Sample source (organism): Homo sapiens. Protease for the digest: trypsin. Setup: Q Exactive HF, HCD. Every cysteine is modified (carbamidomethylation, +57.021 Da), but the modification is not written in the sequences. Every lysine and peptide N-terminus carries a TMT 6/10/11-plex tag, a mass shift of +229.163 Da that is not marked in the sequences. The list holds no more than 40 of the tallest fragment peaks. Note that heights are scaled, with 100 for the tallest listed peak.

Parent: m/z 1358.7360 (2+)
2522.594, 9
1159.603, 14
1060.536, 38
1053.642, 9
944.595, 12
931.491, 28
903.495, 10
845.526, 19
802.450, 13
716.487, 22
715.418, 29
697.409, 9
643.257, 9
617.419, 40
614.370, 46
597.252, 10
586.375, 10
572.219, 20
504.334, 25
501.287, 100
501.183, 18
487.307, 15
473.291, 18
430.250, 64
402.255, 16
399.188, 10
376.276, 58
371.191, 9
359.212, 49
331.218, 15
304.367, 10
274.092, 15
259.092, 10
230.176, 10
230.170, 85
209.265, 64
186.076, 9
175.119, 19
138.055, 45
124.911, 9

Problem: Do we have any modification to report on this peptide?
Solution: No modifications to list.

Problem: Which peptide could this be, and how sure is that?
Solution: EAALTSEEVGADLEQVEVLQK
Chance of being right: 99%
Other possibilities: none found

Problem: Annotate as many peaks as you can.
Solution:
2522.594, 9 ?
1159.603, 14 b(9)
1060.536, 38 b(8)
1053.642, 9 ?
944.595, 12 y(6)
931.491, 28 b(7)
903.495, 10 a(7)
845.526, 19 y(5)
802.450, 13 b(6)
716.487, 22 y(4)
715.418, 29 b(5)
697.409, 9 b(5)-H2O
643.257, 9 ?
617.419, 40 y(3)
614.370, 46 b(4)
597.252, 10 ?
586.375, 10 a(4)
572.219, 20 ?
504.334, 25 y(2)
501.287, 100 b(3)
501.183, 18 ?
487.307, 15 y(2)-NH3
473.291, 18 a(3)
430.250, 64 b(2)
402.255, 16 a(2)
399.188, 10 ?
376.276, 58 y(1)
371.191, 9 LEQ internal
359.212, 49 b(1)
331.218, 15 a(1)
304.367, 10 ?
274.092, 15 ?
259.092, 10 EE internal
230.176, 10 ?
230.170, 85 tag ion
209.265, 64 ?
186.076, 9 ?
175.119, 19 ?
138.055, 45 ?
124.911, 9 ?

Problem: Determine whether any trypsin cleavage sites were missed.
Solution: No site was missed.